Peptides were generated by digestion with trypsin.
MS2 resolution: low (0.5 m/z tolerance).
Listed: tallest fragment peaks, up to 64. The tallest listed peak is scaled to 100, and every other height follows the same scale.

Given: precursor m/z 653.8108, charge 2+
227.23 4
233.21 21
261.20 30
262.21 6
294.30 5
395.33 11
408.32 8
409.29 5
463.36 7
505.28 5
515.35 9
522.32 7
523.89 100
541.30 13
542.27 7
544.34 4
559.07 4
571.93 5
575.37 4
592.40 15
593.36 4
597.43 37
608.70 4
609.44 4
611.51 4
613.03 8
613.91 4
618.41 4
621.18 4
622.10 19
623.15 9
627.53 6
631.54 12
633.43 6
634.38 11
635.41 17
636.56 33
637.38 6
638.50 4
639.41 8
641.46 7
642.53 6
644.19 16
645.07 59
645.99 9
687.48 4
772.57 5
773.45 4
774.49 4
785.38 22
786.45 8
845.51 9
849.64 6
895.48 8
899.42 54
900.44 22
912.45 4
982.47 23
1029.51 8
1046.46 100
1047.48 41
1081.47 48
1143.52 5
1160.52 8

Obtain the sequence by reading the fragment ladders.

A neutral mass of 1305.607 Da follows from the precursor at m/z 653.8108 with charge 2+.

The y-ion series, read from the C-terminus, with a start of 19.018 (water plus a proton):
y2 294.30: +275.28 = a gap consistent with C(+57.02) + D, or F + K/Q, or K/Q + M(+15.99)
y3 395.33: +101.03 = T
y4 542.27: +146.94 = a gap consistent with F, or M(+15.99)
y6 785.38: +243.11 = a gap consistent with D + K/Q, or E + N, or G + W, or R + S
y7 899.42: +114.04 = N
y8 1046.46: +147.04 = F
Interval from the last y ion to the full peptide (MH+): 260.15 = a gap consistent with E + M, or F + L/I, or L/I + M(+15.99), or P + Y

The b-ion series, read from the N-terminus, with a start of 1.007 (one proton):
b2 261.20: +260.19 = a gap consistent with E + M, or F + L/I, or L/I + M(+15.99), or P + Y
b3 408.32: +147.12 = F
b4 522.32: +114.00 = N
b 912.45: +390.13 = a gap of unknown composition
b 1160.52: +248.07 = a gap consistent with F + T, or M(+15.99) + T
Last b ion to MH+ minus water: 128.08 = K/Q

Between the cleavages of b 1160.52 and y 294.30, by the precursor mass: 147.20 = F

These steps get as far as (260.19 Da)FN(243.11 Da)(146.94 Da)TF(K/Q), leaving the gaps open.

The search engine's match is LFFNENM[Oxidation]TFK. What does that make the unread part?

- LF: calculated 260.152, observed 260.19
- EN: calculated 243.086, observed 243.11
- M[Oxidation]: calculated 147.035, observed 146.94
The whole peptide comes to 1305.606 Da, against 1305.607 measured.

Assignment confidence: near certain
Peak assignments:
- y2 +FK, 294.30
- y3 +T, 395.33
- y4 +M[Oxidation], 542.27
- y6 +EN, 785.38
- y7 +N, 899.42
- y8 +F, 1046.46
- y8 2+, 523.89
- y9 2+ +F, 597.43
- b2 +LF, 261.20
- b3 +F, 408.32
- b4 +N, 522.32
- b7 +ENM[Oxidation], 912.45
- b9 +TF, 1160.52
- y8-NH3, 1029.51
- b4-NH3, 505.28
- b5-H2O, 633.43
- b5-NH3, 634.38
- b7-NH3, 895.48
- b9-NH3, 1143.52
- a2, 233.21
- precursor-H2O 2+, 645.07
- y6 isotope, 786.45
- y7 isotope, 900.44
- y8 isotope, 1047.48